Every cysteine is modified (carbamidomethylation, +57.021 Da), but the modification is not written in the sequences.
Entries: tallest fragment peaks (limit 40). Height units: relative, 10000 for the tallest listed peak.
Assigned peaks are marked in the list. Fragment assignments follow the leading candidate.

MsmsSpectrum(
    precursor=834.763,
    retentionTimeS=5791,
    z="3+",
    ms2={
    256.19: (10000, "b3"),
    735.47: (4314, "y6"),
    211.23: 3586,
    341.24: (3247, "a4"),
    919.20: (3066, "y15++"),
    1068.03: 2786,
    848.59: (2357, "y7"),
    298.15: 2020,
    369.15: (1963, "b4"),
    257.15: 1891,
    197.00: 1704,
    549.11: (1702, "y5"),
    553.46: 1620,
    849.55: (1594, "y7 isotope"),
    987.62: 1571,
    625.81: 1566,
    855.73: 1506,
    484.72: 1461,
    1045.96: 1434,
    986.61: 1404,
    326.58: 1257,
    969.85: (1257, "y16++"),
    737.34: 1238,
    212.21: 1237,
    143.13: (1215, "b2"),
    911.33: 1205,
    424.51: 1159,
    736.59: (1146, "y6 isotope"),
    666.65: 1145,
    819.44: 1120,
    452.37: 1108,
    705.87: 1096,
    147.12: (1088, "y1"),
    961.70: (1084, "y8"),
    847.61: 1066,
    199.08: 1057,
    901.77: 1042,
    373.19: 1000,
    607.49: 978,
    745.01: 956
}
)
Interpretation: AAIIPVTPFQQNCTLIWDDATK, probability 90%
Theoretical neutral mass: 2501.2624 Da | Matched intensity: 46% | Cleavages seen: 10 of 21 | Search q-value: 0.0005 | Protein: Uncharacterized protein (BK022_23085, A0A1S1P4N7) | Protein positions: 7-28 | Precursor neutral mass: 2501.267 Da | Stretches of unproven order: P5-V6, P8-T14, D18-T21

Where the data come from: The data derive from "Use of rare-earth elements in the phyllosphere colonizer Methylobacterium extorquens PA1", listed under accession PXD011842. The sample comes from Methylorubrum extorquens PA1. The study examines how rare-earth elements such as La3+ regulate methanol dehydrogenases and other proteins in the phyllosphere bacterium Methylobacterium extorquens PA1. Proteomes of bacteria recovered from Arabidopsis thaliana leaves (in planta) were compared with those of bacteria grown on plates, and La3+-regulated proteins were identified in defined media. The sample: strain: PA1; material: bacterial cells. Protease for the digest: trypsin. Instrument and fragmentation method: Orbitrap Fusion, HCD. MS2 resolution: low (0.5 m/z tolerance).